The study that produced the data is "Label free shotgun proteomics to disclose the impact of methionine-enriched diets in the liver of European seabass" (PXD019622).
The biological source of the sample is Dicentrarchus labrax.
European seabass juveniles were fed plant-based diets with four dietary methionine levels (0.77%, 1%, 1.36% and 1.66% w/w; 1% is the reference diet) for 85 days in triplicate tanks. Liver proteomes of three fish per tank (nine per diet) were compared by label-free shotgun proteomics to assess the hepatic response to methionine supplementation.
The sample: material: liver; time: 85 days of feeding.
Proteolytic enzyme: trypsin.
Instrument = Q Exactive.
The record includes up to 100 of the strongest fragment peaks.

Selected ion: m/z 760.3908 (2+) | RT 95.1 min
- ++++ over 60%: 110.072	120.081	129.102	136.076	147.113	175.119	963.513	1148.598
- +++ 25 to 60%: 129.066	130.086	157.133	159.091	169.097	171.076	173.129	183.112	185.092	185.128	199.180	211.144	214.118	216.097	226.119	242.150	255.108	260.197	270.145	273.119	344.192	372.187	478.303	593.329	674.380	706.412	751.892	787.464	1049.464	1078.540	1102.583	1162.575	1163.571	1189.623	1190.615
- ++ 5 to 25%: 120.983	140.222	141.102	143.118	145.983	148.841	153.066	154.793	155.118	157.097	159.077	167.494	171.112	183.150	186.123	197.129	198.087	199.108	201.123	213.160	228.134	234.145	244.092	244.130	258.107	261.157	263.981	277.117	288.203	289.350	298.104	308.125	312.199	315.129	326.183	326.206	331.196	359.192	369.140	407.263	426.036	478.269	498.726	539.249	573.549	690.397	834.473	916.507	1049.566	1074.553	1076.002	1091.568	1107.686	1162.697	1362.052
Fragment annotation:
147.113,y1
260.197,y2
407.263,y3
478.303,y4
593.329,y5
706.412,y6
834.473,y7
963.513,y8
1091.568,y9
1148.598,y10
129.066,b2
216.097,b3
273.119,b4
372.187,b5
129.102,y1-H2O
130.086,y1-NH3
1074.553,y9-NH3
198.087,b3-H2O
255.108,b4-H2O
344.192,a5
214.118,GVG internal
226.119,SGV-H2O internal
244.130,SGV internal
315.129,GQE internal
120.081,immonium F
Candidate sequences:
- GASGVGQEQIDAFLK (99%)
Mods: none
Chemical formula: C66H106N18O23
Calculated monoisotopic mass: 1518.7678 Da
Mass error: -0.5 ppm
Intensity explained: 35%
Order not fixed by the main ion series: G1-A2